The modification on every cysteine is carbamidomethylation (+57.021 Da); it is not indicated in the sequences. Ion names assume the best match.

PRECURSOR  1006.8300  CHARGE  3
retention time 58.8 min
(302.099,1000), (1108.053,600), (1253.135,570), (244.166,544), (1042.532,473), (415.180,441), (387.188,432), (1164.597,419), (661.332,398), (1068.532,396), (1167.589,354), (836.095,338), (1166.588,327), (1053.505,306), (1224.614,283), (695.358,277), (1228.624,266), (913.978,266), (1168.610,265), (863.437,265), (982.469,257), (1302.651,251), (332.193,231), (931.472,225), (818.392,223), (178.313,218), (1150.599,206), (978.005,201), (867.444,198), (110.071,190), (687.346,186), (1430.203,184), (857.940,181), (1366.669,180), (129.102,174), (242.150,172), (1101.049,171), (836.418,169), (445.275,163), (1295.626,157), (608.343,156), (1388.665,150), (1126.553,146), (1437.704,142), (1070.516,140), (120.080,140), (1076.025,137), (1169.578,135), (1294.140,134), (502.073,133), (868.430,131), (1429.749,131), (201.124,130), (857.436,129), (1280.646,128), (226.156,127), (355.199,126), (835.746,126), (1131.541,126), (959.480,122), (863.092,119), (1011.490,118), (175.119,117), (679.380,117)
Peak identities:
244.166: y2
687.346: y5
818.392: y6
931.472: y7
1068.532: y8
1167.589: y9
1076.025: y17(2+)
1126.553: y18(2+)
1224.614: y20(2+)
1253.135: y21(2+)
1302.651: y22(2+)
302.099: b3
415.180: b4
868.430: b9
1101.049: b20(2+)
1166.588: b21(2+)
129.102: y1-H2O
226.156: y2-H2O
355.199: y3-H2O
1294.140: y22-NH3(2+)
387.188: a4
110.071: imm H
120.080: imm F
Best candidate: ADDIVGPVTHEIFEN[+0.9840]NVVHLMWQEPK
Conf.: 55%
Not ruled out: ADDIVGPVTHEIFENN[+0.9840]VVHLMWQEPK (prob. 30%)
From protein: Insulin receptor (INSR, P06213)
Protein positions: 850-875
Protein's organism: Homo sapiens
Neutral mass: 3017.468 Da

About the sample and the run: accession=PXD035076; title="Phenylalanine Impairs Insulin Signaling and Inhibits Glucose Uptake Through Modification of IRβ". Sample organism: Homo sapiens. Recorded for this sample: strain: HepG2; material: cells; genotype: ectopic expression of FLAG-tagged insulin receptor; extract: anti-FLAG immunoprecipitation of insulin receptor, on-bead trypsin digest. Digestion was done with trypsin. Note that the data were acquired on Orbitrap Fusion Lumos with HCD fragmentation.